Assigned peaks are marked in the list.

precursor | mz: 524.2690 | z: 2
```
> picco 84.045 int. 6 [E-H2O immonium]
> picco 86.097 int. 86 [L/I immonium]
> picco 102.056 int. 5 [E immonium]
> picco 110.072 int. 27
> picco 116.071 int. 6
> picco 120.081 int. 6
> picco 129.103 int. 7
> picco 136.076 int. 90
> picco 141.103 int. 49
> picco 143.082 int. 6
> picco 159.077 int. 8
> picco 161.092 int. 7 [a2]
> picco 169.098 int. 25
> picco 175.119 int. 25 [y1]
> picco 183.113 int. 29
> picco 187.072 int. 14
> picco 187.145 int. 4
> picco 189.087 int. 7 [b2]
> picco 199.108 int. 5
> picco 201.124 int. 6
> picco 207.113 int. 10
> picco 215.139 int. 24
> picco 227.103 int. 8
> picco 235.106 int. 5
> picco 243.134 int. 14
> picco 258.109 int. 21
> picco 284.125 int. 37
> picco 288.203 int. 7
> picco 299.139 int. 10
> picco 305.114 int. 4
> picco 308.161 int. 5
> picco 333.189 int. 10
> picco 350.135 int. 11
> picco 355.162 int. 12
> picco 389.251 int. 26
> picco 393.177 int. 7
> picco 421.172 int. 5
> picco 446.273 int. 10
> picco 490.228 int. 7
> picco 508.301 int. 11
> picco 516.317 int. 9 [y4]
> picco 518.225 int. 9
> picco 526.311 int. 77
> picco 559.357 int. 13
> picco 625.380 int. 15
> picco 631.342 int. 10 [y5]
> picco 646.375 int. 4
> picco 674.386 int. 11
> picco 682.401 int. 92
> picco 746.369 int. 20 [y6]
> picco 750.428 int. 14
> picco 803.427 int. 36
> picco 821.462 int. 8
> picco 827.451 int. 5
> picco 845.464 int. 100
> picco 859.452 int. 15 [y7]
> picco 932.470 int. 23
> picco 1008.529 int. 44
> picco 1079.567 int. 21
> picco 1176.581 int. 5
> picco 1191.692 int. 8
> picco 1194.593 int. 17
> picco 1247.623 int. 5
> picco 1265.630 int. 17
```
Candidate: STLDDVIER, very likely, 90%
Modifications: none
Chemical formula: C43H74N12O18
Calculated mass: 1046.5244 Da
Precursor error: -0.9 ppm
Intensity explained: 15%
Bond coverage: 5 of 8
Protein: 2-isopropylmalate synthase (leuA, A0A7H8U9E7)
Position in protein: 113-121
Species: Enterobacter cloacae
Precursor neutral mass: 1046.523 Da

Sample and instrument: This one is from Enterobacter cloacae. The sample: strain: ATCC 23355; material: cell lysate; extract: streptavidin enrichment of click-labelled proteins. The protein sample was treated with trypsin for digestion. Spectra were acquired on Q Exactive Plus. Multiply charged fragments may be listed at their singly charged m/z, since the data were charge-deconvoluted.